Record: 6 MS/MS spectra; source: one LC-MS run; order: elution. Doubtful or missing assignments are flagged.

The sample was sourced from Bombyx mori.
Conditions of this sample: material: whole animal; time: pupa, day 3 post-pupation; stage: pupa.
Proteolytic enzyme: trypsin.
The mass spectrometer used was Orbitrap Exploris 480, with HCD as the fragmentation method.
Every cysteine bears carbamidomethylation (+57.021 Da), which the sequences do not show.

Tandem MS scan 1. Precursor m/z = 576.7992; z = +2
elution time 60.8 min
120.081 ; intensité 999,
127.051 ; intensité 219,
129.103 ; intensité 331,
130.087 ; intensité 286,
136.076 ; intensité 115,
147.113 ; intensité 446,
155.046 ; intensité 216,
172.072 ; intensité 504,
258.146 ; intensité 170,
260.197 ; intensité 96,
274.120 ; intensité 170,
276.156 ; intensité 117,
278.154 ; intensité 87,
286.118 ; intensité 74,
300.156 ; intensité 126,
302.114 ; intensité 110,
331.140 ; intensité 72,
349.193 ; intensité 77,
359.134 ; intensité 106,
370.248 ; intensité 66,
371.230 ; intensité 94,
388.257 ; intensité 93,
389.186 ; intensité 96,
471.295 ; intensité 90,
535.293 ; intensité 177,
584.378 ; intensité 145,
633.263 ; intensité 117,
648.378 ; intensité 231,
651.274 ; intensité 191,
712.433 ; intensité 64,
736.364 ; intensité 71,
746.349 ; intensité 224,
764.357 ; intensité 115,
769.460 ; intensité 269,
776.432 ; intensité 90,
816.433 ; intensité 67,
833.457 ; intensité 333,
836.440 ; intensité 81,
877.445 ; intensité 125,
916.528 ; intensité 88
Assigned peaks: [(147.113, "y1"), (260.197, "y2"), (388.257, "y3"), (535.293, "y4"), (648.378, "y5"), (776.432, "y6"), (833.457, "y7"), (172.072, "b2"), (129.103, "y1-H2O"), (130.087, "y1-NH3"), (370.248, "y3-H2O"), (371.230, "y3-NH3"), (471.295, "y4-CH4SO"), (584.378, "y5-CH4SO"), (712.433, "y6-CH4SO"), (769.460, "y7-CH4SO"), (816.433, "y7-NH3"), (916.528, "y8-CH4SO"), (155.046, "b2-NH3"), (302.114, "b3-NH3"), (359.134, "b4-NH3"), (389.186, "QLM[Oxidation] internal"), (120.081, "F immonium")]
What it could be:
- GNFGQLM[Oxidation]QLK as its M+1 isotope - secure, 99%
Theoretical neutral mass: 1150.5805 Da
Backbone bonds with an ion: 8 of 9

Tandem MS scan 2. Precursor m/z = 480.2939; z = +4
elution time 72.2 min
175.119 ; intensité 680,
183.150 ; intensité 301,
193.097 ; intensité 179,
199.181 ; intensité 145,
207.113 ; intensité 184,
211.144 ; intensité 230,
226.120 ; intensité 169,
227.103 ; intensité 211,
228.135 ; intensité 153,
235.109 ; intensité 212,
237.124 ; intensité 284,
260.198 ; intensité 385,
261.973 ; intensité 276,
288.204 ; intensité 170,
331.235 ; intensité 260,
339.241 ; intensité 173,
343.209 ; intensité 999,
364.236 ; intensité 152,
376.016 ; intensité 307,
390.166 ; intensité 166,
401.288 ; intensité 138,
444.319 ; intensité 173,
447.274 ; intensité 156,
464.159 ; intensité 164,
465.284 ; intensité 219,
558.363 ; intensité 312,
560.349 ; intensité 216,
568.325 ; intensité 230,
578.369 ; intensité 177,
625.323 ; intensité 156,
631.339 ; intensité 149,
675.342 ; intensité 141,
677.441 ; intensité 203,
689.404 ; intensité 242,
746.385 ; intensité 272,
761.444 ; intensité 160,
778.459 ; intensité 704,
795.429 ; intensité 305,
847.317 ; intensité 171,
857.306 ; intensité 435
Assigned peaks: [(175.119, "y1"), (343.209, "y3"), (568.325, "y5"), (778.459, "y7"), (364.236, "b3"), (465.284, "b4"), (578.369, "b5"), (677.441, "b6"), (447.274, "b4-H2O"), (199.181, "a2"), (339.241, "KPL internal")]
What it could be:
- ILHTIVYAVKPLPQPAR as its M+2 isotope - secure, 99%
Theoretical neutral mass: 1915.1407 Da
Backbone bonds with an ion: 8 of 16
Species: Bombyx mori

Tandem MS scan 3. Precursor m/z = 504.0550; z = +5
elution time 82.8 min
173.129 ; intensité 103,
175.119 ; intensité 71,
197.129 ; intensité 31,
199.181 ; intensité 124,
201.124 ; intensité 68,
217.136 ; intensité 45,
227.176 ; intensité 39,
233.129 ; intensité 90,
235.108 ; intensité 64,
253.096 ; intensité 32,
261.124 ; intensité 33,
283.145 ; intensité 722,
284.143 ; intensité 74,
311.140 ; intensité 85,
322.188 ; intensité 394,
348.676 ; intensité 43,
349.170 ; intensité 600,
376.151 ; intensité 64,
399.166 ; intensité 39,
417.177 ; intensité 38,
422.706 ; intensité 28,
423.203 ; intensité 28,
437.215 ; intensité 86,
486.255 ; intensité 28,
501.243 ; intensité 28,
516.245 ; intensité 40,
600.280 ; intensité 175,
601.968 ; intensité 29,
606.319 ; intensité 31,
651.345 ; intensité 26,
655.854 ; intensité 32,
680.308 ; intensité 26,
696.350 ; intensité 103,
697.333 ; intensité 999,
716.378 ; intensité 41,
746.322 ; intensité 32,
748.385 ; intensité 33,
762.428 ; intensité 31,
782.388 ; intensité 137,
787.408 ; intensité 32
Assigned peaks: [(716.378, "y6"), (787.408, "y7"), (601.968, "y16 3+"), (417.177, "b3"), (516.245, "b4"), (399.166, "b3-H2O")]
What it could be:
- WTEVPVADHVETLNHAFDVAHK as its M+1 isotope - uncertain, 60%

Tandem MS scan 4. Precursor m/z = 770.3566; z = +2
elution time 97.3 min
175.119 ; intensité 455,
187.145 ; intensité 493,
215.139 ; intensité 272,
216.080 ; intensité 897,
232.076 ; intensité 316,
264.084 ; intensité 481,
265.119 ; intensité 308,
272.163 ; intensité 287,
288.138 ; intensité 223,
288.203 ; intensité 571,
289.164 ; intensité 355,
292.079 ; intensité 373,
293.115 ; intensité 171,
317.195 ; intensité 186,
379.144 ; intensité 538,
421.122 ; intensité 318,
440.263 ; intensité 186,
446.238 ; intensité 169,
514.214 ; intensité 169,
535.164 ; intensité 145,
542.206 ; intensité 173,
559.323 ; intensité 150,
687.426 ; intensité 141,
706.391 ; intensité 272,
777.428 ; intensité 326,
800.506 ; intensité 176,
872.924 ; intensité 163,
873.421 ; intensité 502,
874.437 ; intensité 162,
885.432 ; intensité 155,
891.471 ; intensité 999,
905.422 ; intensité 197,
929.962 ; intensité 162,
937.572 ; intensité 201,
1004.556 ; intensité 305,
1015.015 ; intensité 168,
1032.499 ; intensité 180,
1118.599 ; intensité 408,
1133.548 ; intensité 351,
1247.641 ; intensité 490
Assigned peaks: [(175.119, "y1"), (317.195, "y3"), (446.238, "y4"), (559.323, "y5"), (706.391, "y6"), (777.428, "y7"), (891.471, "y8"), (1004.556, "y9"), (1118.599, "y10"), (1247.641, "y11"), (292.079, "b2"), (421.122, "b3"), (535.164, "b4"), (874.437, "y8-NH3"), (264.084, "a2")]
What it could be:
- CMENINAFLEAAR as its M+1 isotope - probable, 90%
Theoretical neutral mass: 1537.7017 Da
Backbone bonds with an ion: 10 of 12
Species: Bombyx mori

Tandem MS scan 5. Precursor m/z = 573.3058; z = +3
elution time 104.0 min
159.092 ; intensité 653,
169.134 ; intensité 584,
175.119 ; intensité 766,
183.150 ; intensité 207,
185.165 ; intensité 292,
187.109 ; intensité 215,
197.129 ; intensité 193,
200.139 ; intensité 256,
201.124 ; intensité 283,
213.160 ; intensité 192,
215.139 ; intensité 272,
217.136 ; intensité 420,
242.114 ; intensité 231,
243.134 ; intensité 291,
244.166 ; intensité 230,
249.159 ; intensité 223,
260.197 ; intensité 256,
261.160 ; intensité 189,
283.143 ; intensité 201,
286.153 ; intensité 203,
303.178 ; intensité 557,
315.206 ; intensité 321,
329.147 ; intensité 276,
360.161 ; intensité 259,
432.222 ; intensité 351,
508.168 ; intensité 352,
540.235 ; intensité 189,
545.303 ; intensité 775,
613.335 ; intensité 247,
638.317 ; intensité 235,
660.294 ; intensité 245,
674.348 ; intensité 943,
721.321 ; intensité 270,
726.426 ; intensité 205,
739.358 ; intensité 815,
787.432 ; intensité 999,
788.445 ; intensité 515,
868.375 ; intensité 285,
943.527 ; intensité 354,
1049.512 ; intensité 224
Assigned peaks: [(175.119, "y1"), (303.178, "y2"), (432.222, "y3"), (545.303, "y4"), (674.348, "y5"), (787.432, "y6"), (943.527, "y8"), (360.161, "b3"), (660.294, "b6"), (286.153, "y2-NH3"), (217.136, "a2"), (185.165, "VL-CO internal"), (187.109, "VS internal"), (213.160, "VL internal"), (215.139, "LE-CO internal"), (243.134, "LE internal")]
What it could be:
- LMDVSNLGVLEIEQR as its M+2 isotope - secure, 98%
Theoretical neutral mass: 1714.8924 Da
Backbone bonds with an ion: 9 of 14

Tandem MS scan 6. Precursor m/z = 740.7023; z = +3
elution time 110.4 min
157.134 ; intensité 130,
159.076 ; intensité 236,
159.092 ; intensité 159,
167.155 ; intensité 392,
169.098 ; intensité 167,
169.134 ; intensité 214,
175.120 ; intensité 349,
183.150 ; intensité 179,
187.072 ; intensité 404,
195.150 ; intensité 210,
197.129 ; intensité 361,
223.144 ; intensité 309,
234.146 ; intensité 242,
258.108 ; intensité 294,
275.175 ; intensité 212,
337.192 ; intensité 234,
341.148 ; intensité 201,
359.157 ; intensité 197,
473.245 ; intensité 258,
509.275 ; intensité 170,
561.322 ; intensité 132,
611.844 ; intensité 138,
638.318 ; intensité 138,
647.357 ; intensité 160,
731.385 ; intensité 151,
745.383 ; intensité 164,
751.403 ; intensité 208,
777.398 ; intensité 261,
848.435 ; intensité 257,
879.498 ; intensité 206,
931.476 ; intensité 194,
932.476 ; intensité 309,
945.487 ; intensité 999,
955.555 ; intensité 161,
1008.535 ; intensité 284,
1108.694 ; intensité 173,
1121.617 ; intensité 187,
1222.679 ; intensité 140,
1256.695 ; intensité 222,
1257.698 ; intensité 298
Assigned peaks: [(175.120, "y1"), (561.322, "y4"), (777.398, "y6"), (848.435, "y7"), (945.487, "y8"), (473.245, "y8 2+"), (745.383, "b7")]
What it could be:
- GLMCAIVVDDSIPASELCLR as its M+1 isotope - probable, 90%
Theoretical neutral mass: 2218.0796 Da
Backbone bonds with an ion: 6 of 19
Species: Bombyx mori